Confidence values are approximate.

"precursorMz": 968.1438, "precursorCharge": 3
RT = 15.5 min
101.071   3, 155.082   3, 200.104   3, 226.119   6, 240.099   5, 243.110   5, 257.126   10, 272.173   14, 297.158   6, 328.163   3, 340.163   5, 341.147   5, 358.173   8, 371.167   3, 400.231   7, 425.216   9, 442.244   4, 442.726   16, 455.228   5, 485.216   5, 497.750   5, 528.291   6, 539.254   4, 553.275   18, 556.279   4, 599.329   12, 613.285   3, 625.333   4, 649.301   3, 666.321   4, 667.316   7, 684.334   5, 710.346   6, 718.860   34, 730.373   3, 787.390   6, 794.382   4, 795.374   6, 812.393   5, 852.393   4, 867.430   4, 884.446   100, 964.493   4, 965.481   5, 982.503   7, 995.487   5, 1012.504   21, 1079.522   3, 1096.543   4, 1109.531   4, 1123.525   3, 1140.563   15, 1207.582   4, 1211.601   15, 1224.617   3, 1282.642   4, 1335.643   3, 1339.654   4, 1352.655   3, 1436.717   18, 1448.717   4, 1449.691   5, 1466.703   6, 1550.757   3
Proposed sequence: QQTPTQQGINQQNPGAAQQPGMAQQPR
Confidence: 99%
Next best: none close
Modifications: none | Elemental formula: C118H192N42O42S | Calculated mass: 2901.3900 Da | Species: Nitratidesulfovibrio vulgaris | Stretches of unproven order: G8-I9, P26-R27
Labelled peaks:
101.071   3 a1, 155.082   3 int(PG), 200.104   3 int(AQ), 226.119   6 int(QP), 240.099   5 b2-NH3, 243.110   5 int(NQ), 257.126   10 b2, 272.173   14 y2, 297.158   6 int(PGAA), 328.163   3 int(AQQ), 340.163   5 b3-H2O, 341.147   5 b3-NH3, 358.173   8 b3, 371.167   3 int(NQQ), 400.231   7 y3, 425.216   9 int(AQQP), 442.244   4 n/a, 442.726   16 y8 2+, 455.228   5 b4, 485.216   5 int(NQQN), 497.750   5 n/a, 528.291   6 y4, 539.254   4 b5-NH3, 553.275   18 int(PGAAQQ), 556.279   4 b5, 599.329   12 y5, 613.285   3 n/a, 625.333   4 int(PTQQGI), 649.301   3 n/a, 666.321   4 b6-H2O, 667.316   7 n/a, 684.334   5 b6, 710.346   6 y14-NH3 2+, 718.860   34 y14 2+, 730.373   3 y6, 787.390   6 y7, 794.382   4 b7-H2O, 795.374   6 b7-NH3, 812.393   5 b7, 852.393   4 b8-NH3, 867.430   4 n/a, 884.446   100 y8, 964.493   4 b9-H2O, 965.481   5 b9-NH3, 982.503   7 b9, 995.487   5 n/a, 1012.504   21 y9, 1079.522   3 b10-NH3, 1096.543   4 b10, 1109.531   4 n/a, 1123.525   3 n/a, 1140.563   15 y10, 1207.582   4 b11-NH3, 1211.601   15 y11, 1224.617   3 n/a, 1282.642   4 y12, 1335.643   3 b12-NH3, 1339.654   4 y13, 1352.655   3 b12, 1436.717   18 y14, 1448.717   4 n/a, 1449.691   5 b13-NH3, 1466.703   6 b13, 1550.757   3 y15

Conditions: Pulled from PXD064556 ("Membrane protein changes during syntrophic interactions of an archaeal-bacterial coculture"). The study covers Nitratidesulfovibrio vulgaris str. Hildenborough and Methanococcus maripaludis S2. Experimental condition: material: whole cells; medium: CCMA medium, anaerobic, 37 °C; time: stationary phase. Proteins were subjected to digestion with trypsin. For these measurements the instrument was Orbitrap Exploris 480 and fragmentation was done by HCD.